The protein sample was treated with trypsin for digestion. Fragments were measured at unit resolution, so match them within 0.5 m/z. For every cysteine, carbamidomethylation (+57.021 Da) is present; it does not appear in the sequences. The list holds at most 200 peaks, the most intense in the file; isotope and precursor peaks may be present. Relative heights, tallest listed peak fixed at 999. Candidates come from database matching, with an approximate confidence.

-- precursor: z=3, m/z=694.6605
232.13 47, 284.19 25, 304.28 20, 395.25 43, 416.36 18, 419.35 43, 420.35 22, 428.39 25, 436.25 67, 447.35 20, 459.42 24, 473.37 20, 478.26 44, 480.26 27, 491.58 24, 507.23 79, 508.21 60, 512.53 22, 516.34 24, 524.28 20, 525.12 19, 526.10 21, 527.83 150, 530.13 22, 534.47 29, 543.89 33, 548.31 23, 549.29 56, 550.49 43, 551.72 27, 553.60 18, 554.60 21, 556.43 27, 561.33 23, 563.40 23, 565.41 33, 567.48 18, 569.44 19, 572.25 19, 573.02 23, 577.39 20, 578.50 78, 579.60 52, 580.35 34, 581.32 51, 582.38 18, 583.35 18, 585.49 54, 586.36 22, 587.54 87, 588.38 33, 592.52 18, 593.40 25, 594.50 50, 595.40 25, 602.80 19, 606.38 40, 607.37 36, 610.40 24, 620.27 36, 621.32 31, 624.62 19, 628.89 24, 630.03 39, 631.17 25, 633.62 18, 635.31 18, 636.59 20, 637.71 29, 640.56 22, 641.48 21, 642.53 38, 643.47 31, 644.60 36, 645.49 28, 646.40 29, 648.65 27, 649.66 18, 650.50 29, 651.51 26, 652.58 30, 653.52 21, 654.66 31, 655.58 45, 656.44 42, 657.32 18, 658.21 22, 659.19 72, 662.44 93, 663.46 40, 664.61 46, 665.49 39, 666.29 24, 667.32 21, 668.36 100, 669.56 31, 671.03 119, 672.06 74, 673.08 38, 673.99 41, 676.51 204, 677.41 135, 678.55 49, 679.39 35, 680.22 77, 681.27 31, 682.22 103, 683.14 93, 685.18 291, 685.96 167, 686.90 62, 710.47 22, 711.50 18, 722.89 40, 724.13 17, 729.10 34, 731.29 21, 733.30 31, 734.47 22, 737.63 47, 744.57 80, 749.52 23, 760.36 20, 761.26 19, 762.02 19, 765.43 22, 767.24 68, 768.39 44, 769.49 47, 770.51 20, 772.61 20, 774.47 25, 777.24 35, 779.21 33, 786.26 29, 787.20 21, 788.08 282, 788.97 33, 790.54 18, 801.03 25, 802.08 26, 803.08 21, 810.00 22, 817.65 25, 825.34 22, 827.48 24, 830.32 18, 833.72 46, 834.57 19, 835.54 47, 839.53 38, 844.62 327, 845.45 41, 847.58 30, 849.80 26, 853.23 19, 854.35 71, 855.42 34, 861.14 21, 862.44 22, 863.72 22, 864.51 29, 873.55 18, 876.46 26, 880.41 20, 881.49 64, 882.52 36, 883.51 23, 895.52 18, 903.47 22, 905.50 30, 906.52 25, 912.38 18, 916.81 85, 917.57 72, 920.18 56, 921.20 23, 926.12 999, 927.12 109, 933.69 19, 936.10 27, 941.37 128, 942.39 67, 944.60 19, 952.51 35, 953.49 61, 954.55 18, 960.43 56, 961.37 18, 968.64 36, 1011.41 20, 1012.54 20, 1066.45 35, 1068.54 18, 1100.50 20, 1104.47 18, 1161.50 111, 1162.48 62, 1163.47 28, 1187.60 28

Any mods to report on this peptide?
No, there is none to report.

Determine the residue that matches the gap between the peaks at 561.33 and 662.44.
The residue matching the gap of 101.11 is threonine (T), residue mass 101.05.

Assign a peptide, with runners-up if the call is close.
ACYLSDNPLKEETVEGEK
Match confidence: very high

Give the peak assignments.
561.33 [y(5)], 662.44 [y(6)], 663.46 [y(6)+i], 671.03 [y(17)^3], 682.22 [a(6)], 744.57 [y(13)^2], 788.08 [y(14)^2], 844.62 [y(15)^2], 926.12 [y(16)^2], 1161.50 [y(10)]

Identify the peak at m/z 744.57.
The signal at m/z 744.57 corresponds to y(13)^2, namely the last 13 residues (DNPLKEETVEGEK), charge 2+.